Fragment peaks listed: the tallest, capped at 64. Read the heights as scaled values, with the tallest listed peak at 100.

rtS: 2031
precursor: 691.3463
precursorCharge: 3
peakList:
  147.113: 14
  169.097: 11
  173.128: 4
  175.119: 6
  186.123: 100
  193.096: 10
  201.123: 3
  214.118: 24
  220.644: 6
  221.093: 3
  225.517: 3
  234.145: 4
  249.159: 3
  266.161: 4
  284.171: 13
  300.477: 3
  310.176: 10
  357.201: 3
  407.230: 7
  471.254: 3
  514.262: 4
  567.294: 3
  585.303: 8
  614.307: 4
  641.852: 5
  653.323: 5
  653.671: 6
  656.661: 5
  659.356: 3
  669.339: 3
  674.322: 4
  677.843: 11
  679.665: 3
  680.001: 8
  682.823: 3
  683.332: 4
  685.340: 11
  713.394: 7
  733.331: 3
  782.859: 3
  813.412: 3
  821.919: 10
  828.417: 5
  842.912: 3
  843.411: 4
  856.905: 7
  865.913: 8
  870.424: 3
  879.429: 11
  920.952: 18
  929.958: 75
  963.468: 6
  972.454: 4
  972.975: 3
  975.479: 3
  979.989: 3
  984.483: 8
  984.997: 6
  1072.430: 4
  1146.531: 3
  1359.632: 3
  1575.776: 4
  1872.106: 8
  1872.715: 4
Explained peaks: 186.123 a2, 929.958 y16^2, 214.118 b2, 920.952 y16-H2O^2, 147.113 y1, 284.171 y2, 879.429 y15^2, 685.340 parent-H2O^3, 821.919 y14^2, 585.303 y5, 984.483 b9-H2O, 713.394 y6, 963.468 b17^2, 828.417 y7, 514.262 y4, 266.161 y2-H2O, 173.128 int. VT-CO, 357.201 y6^2, 201.123 int. VT, 813.412 y14-NH3^2, 870.424 y15-H2O^2, 567.294 y5-H2O, 1359.632 b12, 471.254 y8^2
First choice: NVTDSLRESEIDKATEHK
Reliability: 0.99
PTMs: none; Formula: C85H142N26O34; Error: -0.5 ppm; Cleavages seen: 10 of 17; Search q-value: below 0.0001; Neutral mass: 2071.017 Da

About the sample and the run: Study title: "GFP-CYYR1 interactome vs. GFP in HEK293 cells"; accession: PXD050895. Species: Homo sapiens. Sample details: strain: HEK293; material: cell lysate; extract: GFP-Trap affinity pull-down. Digestion enzyme: trypsin. MS2 spectra: HCD, acquired on Q Exactive HF-X.